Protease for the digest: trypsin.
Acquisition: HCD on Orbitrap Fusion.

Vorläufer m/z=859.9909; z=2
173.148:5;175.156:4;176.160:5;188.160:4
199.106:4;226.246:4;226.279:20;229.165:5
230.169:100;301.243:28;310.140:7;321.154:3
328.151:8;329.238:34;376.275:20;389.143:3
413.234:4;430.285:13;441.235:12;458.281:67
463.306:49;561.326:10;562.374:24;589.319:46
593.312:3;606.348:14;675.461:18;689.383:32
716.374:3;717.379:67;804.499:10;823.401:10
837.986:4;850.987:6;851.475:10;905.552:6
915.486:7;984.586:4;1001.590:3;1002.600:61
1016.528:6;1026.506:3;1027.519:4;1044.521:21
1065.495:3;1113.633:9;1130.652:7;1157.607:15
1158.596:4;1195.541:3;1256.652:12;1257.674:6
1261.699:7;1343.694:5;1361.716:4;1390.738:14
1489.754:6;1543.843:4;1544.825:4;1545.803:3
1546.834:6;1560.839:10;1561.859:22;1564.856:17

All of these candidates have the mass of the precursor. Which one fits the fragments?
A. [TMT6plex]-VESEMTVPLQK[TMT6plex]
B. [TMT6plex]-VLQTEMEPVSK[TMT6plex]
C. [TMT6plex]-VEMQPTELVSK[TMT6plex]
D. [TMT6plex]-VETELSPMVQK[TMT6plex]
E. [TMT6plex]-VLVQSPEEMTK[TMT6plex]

C, sequence [TMT6plex]-VEMQPTELVSK[TMT6plex].

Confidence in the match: 0.99
Peak identities: internal PT at 199.106, tag ion at 230.169, a(1) at 301.243, internal PTE-H2O at 310.140, internal PTE at 328.151, b(1) at 329.238, y(1) at 376.275, a(2) at 430.285, internal PTEL at 441.235, b(2) at 458.281, y(2) at 463.306, a(3) at 561.326, y(3) at 562.374, b(3) at 589.319, y(4) at 675.461, a(4) at 689.383, b(4) at 717.379, y(5) at 804.499, parent-H2O++ at 850.987, parent-NH3++ at 851.475, y(6) at 905.552, b(6) at 915.486, y(7)-H2O at 984.586, y(7) at 1002.600, a(7) at 1016.528, b(7)-H2O at 1026.506, b(7) at 1044.521, y(8)-NH3 at 1113.633, y(8) at 1130.652, b(8) at 1157.607, y(9) at 1261.699, b(10) at 1343.694, y(10) at 1390.738